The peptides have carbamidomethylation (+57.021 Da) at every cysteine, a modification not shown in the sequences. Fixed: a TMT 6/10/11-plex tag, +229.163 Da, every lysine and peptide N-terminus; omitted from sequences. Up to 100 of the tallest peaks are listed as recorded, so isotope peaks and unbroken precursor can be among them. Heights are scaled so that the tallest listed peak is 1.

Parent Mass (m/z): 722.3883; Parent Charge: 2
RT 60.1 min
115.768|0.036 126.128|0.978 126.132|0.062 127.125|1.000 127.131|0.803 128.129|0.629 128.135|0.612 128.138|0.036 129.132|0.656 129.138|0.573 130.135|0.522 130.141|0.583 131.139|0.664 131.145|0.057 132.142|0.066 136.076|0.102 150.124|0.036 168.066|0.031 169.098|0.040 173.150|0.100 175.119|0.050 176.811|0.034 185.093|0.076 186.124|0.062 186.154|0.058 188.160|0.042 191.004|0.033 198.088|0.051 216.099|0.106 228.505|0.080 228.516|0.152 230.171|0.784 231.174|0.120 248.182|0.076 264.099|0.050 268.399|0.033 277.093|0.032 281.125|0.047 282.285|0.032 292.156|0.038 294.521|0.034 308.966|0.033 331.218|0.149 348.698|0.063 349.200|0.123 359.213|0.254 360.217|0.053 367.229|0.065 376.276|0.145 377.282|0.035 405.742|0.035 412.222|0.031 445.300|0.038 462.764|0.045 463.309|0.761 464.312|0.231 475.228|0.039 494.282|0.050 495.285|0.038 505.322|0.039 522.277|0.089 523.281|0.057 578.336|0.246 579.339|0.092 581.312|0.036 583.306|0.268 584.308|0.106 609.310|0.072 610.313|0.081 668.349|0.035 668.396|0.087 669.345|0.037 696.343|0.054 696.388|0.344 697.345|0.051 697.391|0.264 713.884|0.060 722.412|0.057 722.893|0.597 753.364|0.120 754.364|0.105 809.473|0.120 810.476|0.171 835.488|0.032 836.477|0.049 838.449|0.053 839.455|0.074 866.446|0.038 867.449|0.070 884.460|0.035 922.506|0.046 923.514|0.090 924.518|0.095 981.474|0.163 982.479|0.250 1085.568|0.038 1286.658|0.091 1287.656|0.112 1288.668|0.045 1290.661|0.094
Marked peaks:
ion	m/z
y1 +K	376.28
y2 +S	463.31
y3 +N(+0.98)	578.34
y7	922.51
y8 +Y	1085.57
b1 +E	359.21
b2 +Y	522.28
b3 +S	609.31
b4 +S	696.34
b5 +G	753.36
b6 +I	866.45
b7 +N(+0.98)	981.47
y2-H2O	445.30
a1	331.22
a2	494.28
a3	581.31
a4	668.35
a6	838.45
precursor-NH3++	713.88
imm Y	136.08
tag ion	230.17
reporter	126.13
reporter	126.13
reporter	127.13
reporter	127.13
reporter	128.13
reporter	128.14
reporter	128.14
reporter	129.13
reporter	129.14
reporter	130.14
reporter	130.14
reporter	131.14
reporter	131.15
reporter isotope	132.14
tag ion isotope	231.17
b1 isotope	360.22
y1 isotope	377.28
y2 isotope	464.31
b2 isotope	523.28
y3 isotope	579.34
b5 isotope	754.36
Sequence: EYSSGIN(+0.98)SK
Estimated probability: 99%
Next best: none
Modified residues: deamidation on N7
Monoisotopic mass: 1442.7659 Da
Explained intensity: 69%
Bonds covered: 8 of 8
Protein: Mitochondrial genome maintenance protein MGM101 (MGM101, P32787)
Location: 64-72
Organism: Saccharomyces cerevisiae

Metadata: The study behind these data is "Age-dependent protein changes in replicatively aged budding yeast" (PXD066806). The sample comes from Saccharomyces cerevisiae. Experimental condition: strain: BY4743 (diploid); material: isolated nuclei. Proteins were subjected to digestion with trypsin. Analysis was carried out on Q Exactive.